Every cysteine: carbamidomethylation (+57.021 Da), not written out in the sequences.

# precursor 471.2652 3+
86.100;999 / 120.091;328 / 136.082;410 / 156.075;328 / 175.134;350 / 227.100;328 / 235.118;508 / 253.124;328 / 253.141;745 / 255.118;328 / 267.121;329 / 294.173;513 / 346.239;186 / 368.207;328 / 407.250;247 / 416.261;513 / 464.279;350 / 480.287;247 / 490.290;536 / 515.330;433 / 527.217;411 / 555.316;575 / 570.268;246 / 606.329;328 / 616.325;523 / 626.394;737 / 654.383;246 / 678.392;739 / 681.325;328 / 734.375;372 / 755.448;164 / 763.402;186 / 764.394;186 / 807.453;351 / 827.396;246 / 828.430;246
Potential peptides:
1. RHLTPEYVIQR - about even, 50%
2. RHITPEYVIQR - about even, 50%
The sequence fits with Ile and with Leu.
Observed mass: 1410.774 Da
Fragment matches for the first candidate:
m/z 678.392: y5
m/z 555.316: b9^2
m/z 490.290: b4-H2O
m/z 294.173: b2
m/z 416.261: y3
m/z 515.330: y4
m/z 407.250: b3

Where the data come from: Recorded for this sample: organism: Helicobacter pylori. Digestion was done with trypsin.